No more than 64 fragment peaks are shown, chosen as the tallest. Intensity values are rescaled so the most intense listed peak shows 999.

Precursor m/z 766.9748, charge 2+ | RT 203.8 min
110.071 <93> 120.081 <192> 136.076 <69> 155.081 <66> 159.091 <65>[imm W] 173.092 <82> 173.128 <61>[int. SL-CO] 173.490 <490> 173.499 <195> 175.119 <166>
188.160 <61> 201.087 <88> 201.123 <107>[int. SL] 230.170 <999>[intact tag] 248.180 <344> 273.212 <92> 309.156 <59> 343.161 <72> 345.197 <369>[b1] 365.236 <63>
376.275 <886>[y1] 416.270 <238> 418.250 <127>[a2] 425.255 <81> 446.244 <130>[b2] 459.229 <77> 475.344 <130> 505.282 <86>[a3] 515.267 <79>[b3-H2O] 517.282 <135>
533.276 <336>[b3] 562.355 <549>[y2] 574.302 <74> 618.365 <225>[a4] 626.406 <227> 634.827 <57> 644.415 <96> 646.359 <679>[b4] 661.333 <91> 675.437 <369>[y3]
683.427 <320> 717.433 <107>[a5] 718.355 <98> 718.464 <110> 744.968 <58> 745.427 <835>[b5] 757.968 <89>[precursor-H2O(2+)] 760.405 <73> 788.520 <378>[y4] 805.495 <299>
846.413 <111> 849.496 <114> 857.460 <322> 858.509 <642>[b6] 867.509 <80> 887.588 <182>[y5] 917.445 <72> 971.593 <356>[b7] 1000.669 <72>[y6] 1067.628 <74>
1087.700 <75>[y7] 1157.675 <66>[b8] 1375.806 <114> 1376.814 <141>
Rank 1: [TMT6plex]-DTSLVLLWK[TMT6plex] (confidence 99%)
Modifications: a TMT 6/10/11-plex tag on the N-terminus and a TMT 6/10/11-plex tag on K9; Error: -1.9 ppm; Share of listed intensity explained: 60%; Backbone bonds with an ion: 8 of 8; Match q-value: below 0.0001; Order not fixed by the main ion series: none

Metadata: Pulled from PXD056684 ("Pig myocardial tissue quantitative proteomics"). The sample derives from Sus scrofa domesticus. Sample details: strain: Large White; material: myocardial tissue. Proteolysis was carried out with trypsin. MS2 spectra: HCD, acquired on Orbitrap Fusion.